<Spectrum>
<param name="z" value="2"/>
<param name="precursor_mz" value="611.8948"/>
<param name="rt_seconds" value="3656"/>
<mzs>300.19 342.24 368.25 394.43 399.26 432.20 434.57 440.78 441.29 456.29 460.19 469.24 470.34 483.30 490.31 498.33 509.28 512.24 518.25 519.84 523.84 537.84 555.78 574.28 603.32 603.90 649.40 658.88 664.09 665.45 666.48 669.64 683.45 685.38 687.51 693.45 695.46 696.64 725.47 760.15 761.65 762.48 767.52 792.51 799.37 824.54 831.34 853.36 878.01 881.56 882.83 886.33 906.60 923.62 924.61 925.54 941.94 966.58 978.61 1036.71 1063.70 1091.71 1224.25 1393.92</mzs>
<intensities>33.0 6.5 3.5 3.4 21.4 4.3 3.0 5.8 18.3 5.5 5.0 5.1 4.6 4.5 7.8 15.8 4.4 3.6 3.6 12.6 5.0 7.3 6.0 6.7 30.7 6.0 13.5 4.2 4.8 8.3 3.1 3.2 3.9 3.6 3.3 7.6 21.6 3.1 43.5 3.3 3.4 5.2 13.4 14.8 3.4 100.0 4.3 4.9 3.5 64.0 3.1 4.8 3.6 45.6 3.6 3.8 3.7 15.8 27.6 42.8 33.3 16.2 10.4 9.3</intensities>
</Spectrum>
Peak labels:
300.19 b3
342.24 y3
399.26 b4
441.29 b8^2+
456.29 y4
470.34 a5
483.30 int. VLRN
498.33 b5
537.84 b10-NH3^2+
725.47 y6
767.52 b7
824.54 y7
881.56 b8
906.60 y8-NH3
923.62 y8
924.61 y8 13C
978.61 b9
1036.71 y9
1063.70 a10
1091.71 b10
Sequence: SVIVVLRNPLI
ID confidence: almost certain, 99%
Chemical formula: C57H103N15O14
Precursor mass error: -4.8 ppm
Intensity explained: 64%
Bond coverage: 8 of 10
Protein match: Small nuclear ribonucleoprotein Sm D2 (SNRPD2, P62316)
Species: Homo sapiens
Observed mass: 1221.775 Da

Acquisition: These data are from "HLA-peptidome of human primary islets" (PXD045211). The sample material stems from Homo sapiens. Protease: none. Spectra from timsTOF SCP.